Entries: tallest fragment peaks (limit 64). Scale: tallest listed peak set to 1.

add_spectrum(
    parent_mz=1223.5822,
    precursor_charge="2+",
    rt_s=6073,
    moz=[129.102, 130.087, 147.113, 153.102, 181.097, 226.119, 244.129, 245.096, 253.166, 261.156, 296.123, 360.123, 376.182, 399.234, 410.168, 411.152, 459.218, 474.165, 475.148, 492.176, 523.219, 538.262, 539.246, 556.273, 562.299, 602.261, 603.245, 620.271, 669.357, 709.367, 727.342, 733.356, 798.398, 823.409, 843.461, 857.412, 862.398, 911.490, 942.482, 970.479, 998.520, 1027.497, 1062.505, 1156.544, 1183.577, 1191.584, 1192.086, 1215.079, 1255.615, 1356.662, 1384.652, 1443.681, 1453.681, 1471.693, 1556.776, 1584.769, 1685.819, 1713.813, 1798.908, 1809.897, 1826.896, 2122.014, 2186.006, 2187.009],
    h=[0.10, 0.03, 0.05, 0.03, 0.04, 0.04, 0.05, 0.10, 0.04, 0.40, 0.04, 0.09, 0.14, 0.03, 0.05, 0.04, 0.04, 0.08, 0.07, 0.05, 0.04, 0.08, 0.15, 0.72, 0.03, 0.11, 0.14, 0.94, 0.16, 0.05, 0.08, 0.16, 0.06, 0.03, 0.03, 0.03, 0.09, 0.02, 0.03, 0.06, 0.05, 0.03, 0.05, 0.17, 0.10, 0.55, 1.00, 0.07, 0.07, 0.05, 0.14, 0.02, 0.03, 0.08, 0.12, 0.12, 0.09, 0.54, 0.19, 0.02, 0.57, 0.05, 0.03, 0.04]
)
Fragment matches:
mz,ion
147.113,y1 +K
261.156,y2 +N
376.182,y3 +D
523.219,y4 +M[+15.9949]
620.271,y5 +P
733.356,y6 +L
862.398,y7 +E
1062.505,y9 +SI
399.234,b3 +IRE
562.299,b4 +Y
709.367,b5 +F
823.409,b7 +GG
970.479,b8 +F
1027.497,b9 +G
1156.544,b10 +E
1255.615,b11 +V
1384.652,b12 +E
1471.693,b13 +S
1584.769,b14 +I
1713.813,b15 +E
857.412,b15++
1826.896,b16 +L
2186.006,b19 +PM[+15.9949]D
129.102,y1-H2O
130.087,y1-NH3
244.129,y2-NH3
459.218,y4-CH4SO
556.273,y5-CH4SO
602.261,y5-H2O
603.245,y5-NH3
669.357,y6-CH4SO
798.398,y7-CH4SO
911.490,y8-CH4SO
998.520,y9-CH4SO
253.166,b2-NH3
1453.681,b13-H2O
727.342,b13-H2O++
2122.014,b19-CH4SO
942.482,a8
1356.662,a12
1556.776,a14
1685.819,a15
1798.908,a16
1191.584,precursor-CH4SO++
1215.079,precursor-NH3++
245.096,internal-PM[+15.9949]
360.123,internal-PM[+15.9949]D
474.165,internal-PM[+15.9949]DN
1192.086,precursor-CH4SO++ 13C
2187.009,b19 13C
Best candidate: IREYFGGFGEVESIELPM[+15.9949]DNK (0.99)
Modified residues: oxidation on M18
Calculated mass: 2445.1522 Da
Mass error: -1.0 ppm
Cleavages seen: 17 of 20
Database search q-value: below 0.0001
Observed mass: 2445.150 Da

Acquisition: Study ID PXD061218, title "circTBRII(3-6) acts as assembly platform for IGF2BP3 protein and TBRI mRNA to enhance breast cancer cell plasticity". This sample is of Homo sapiens origin. Proteins were proteolysed with trypsin. MS instrument: Orbitrap Exploris 480 | fragmentation: HCD.